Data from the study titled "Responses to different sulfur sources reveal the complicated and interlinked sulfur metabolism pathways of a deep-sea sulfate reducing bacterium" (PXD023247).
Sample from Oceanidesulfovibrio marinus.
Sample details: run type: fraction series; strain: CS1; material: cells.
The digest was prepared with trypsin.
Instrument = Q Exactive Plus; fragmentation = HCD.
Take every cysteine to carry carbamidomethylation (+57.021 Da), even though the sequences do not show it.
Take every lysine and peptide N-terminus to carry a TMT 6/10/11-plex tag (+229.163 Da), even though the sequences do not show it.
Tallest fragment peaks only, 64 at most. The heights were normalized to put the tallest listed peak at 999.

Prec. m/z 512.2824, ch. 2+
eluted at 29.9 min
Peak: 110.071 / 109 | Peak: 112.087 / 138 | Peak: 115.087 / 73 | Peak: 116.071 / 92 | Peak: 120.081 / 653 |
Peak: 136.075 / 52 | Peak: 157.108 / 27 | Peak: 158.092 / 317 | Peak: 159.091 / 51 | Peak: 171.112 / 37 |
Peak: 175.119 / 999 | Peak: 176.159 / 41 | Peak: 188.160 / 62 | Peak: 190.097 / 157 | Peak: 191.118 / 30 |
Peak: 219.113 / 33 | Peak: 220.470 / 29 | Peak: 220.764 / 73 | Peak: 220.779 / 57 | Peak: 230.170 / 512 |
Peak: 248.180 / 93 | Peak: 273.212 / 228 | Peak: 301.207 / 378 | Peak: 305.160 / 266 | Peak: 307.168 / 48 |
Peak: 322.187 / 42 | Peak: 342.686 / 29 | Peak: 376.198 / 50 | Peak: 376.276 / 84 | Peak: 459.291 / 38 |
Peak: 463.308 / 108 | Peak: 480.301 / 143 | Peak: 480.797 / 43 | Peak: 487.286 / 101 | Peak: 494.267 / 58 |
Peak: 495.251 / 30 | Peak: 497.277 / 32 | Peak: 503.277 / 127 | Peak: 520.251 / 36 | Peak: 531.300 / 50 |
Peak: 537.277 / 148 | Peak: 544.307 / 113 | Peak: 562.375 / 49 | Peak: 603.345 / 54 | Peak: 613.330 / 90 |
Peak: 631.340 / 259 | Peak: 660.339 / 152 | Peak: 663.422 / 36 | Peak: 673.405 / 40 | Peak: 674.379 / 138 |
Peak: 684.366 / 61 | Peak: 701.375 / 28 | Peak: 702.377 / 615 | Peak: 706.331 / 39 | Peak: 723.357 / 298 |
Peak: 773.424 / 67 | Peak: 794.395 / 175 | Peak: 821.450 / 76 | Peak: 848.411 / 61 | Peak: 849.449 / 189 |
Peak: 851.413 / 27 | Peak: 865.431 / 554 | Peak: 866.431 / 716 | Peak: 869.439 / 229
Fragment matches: y1 +R 175.119, y2 +F 322.187, y5 +GSA 537.277, y6 +W 723.357, b1 +A 301.207, b2 +W 487.286, b3 +G 544.307, b4 +S 631.340, b5 +A 702.377, b6 +F 849.449, y1-H2O 157.108, y1-NH3 158.092, y2-NH3 305.160, y3-NH3 376.198, y5-NH3 520.251, y6-NH3 706.331, b4-H2O 613.330, b5-H2O 684.366, a1 273.212, a2 459.291, a4 603.345, a5 674.379, a6 821.450, parent-H2O²⁺ 503.277, int AF-CO 191.118, int AF 219.113, immonium R-NH3 112.087, immonium F 120.081, immonium W 159.091, whole tag 230.170
ID: AWGSAFR (confidence 99%)
Chemical formula: C45[13C]4H71N12[15N]O11 | Monoisotopic mass: 1022.5501 Da | Precursor error: +0.2 ppm | Matched intensity: 63% | Observed mass: 1022.550 Da